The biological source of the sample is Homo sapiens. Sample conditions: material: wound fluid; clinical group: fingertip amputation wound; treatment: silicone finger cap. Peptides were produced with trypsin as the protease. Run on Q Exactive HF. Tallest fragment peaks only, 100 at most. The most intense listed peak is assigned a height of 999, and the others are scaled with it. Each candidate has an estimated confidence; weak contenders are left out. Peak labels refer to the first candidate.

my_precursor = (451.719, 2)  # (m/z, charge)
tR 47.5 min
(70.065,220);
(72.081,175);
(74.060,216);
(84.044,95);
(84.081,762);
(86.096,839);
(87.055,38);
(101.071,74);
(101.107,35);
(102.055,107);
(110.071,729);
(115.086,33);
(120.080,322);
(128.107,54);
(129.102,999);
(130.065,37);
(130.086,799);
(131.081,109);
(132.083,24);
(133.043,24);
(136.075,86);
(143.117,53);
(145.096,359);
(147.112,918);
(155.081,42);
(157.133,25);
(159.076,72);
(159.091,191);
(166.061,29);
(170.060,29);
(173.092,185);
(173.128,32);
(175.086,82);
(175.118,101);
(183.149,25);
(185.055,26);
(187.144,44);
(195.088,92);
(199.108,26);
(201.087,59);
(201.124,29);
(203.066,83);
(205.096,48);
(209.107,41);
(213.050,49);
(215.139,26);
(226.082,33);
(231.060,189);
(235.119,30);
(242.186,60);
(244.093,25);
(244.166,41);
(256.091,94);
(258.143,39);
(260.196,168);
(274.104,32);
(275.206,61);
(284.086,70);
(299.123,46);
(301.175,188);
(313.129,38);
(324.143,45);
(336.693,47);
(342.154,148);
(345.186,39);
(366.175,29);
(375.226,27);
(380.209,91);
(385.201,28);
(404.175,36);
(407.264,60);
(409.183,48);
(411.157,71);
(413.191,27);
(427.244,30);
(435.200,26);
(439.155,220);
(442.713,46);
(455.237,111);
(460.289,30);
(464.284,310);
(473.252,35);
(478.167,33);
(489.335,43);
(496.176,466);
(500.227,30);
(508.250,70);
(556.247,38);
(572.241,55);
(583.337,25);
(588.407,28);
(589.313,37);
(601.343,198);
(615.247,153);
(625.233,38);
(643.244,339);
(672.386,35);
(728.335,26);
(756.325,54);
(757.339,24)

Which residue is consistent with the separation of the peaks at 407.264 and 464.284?
The difference is 57.020, which corresponds to glycine (G), residue mass 57.021.

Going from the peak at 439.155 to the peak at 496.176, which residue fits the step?
The observed gap, 57.021, agrees with the residue mass of glycine (G), 57.021.

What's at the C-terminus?
Lysine, symbol K.

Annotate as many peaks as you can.
84.081 Imm-K-17, 86.096 Imm-L/I, 101.107 Imm-K, 110.071 Imm-H, 120.080 Imm-F, 129.102 y1-18, 130.086 y1-17, 131.081 internal SA-28, 132.083 internal SA-28 M+1, 147.112 y1, 159.076 internal SA, 195.088 internal HG, 203.066 a2, 205.096 internal GF, 213.050 b2-18, 231.060 b2, 242.186 y2-18, 260.196 y2, 274.104 a3, 284.086 b3-18, 301.175 y5^2+, 336.693 y6^2+, 342.154 internal HGF, 380.209 y7^2+, 407.264 y3, 411.157 a4, 413.191 internal AHGF, 439.155 b4, 442.713 parent-18^2+, 455.237 internal HGFL, 464.284 y4, 478.167 b5-18, 496.176 b5, 601.343 y5, 615.247 a6, 625.233 b6-18, 643.244 b6, 672.386 y6, 728.335 a7, 756.325 b7

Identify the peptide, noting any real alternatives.
[Formyl]-DSAHGFLK
Confidence: 85%
Competing matches: anything else (15%)